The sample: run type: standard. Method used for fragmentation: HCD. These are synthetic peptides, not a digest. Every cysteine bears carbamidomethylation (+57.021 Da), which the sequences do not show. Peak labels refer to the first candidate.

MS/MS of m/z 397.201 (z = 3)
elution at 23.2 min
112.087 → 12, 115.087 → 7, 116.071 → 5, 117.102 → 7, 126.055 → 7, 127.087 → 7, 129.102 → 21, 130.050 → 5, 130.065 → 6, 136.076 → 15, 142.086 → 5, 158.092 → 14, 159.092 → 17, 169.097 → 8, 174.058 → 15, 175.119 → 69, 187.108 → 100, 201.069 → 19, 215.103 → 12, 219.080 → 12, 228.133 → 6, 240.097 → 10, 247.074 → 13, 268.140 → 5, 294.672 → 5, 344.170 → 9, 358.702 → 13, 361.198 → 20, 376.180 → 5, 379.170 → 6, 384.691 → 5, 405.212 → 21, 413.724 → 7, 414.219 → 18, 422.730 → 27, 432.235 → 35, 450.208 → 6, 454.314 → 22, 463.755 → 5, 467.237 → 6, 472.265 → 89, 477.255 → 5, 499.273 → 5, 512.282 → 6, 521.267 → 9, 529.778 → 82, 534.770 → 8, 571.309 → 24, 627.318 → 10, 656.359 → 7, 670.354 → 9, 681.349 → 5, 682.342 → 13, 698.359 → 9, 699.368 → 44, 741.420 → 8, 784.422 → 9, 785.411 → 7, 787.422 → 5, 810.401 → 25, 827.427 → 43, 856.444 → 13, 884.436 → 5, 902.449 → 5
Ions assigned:
ion	m/z
y1	175.12
y2	361.20
y3	432.24
y4(2+)	294.67
y5(2+)	358.70
y6(2+)	422.73
y7(2+)	472.27
y8(2+)	529.78
b2	247.07
y1-17	158.09
y2-17	344.17
y4-17	571.31
y5-17	699.37
y6-17	827.43
y6-17(2+)	414.22
y7-17(2+)	463.76
y8-17(2+)	521.27
a2	219.08
internal DV-28	187.11
internal DV	215.10
internal VQ	228.13
imm. R-17	112.09
imm. W	159.09
Best hit: MDVQQRAWR
How sure: near certain
Chemical formula: C50H80N18O14S | Intensity explained: 64% | Backbone bonds with an ion: 8 of 8 | Measured neutral mass: 1188.581 Da